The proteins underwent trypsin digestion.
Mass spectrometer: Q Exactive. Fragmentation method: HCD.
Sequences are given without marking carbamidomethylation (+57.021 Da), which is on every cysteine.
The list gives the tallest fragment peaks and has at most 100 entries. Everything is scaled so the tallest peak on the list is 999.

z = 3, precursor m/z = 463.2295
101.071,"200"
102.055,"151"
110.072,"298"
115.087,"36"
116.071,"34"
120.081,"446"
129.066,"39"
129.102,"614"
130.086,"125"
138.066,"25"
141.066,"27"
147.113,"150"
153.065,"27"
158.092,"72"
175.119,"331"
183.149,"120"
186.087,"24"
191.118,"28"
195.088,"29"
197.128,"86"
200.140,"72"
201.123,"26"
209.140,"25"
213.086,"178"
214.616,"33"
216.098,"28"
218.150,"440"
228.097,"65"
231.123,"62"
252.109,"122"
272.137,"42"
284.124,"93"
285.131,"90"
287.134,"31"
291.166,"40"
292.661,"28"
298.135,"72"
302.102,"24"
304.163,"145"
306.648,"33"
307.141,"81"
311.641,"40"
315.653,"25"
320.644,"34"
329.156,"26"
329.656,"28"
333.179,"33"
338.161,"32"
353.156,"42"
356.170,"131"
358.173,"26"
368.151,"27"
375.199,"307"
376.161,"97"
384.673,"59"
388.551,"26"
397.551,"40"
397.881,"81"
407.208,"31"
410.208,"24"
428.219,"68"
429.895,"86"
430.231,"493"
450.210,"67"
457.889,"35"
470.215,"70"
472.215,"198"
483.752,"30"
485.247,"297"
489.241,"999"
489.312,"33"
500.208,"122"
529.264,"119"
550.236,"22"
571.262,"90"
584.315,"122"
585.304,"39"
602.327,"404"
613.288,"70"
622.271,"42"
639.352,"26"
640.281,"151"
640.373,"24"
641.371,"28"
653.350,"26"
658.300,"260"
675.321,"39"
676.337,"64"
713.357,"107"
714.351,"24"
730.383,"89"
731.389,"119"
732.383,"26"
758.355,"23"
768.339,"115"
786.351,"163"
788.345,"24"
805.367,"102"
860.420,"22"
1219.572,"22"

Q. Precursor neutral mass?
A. Neutral mass = 3 × (m/z − 1.00728) = 1386.667 Da.

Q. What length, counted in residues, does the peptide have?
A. Number of residues: 12.

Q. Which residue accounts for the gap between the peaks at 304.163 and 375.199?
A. Observed difference: 71.036. Matching residue: alanine (A). Residue mass: 71.037.

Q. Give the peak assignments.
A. 489.24: y4; 430.23: internal-TSQI; 120.08: immonium F; 602.33: y5; 175.12: y1; 375.20: y3; 110.07: immonium H; 658.30: b6; 101.07: immonium Q; 472.22: y4-NH3; 786.35: b7; 640.28: b6-H2O; 102.06: immonium E; 304.16: y2; 356.17: b3; 252.11: internal-HN; 584.32: y5-H2O; 768.34: b7-H2O; 713.36: y6-NH3; 571.26: b5; 730.38: y6; 158.09: y1-NH3; 470.22: b4; 384.67: b7-H2O^2; 353.16: internal-HNT; 585.30: y5-NH3; 320.64: b6-H2O^2; 338.16: b3-H2O; 287.13: y2-NH3; 216.10: internal-NT; 191.12: a2; 329.66: b6^2; 292.66: y5-H2O^2; 358.17: y3-NH3; 186.09: internal-NA; 758.36: a7

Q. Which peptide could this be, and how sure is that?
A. AFHNTSQINAER, probability 0.99

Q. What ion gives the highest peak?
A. The ion y4 gives the peak at m/z 489.241; it corresponds to the last 4 residues (NAER), charge 1+.

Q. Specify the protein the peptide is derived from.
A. T-complex protein 1 subunit alpha (NEMVEDRAFT_v1g109595, A7S924), residues 419 to 430.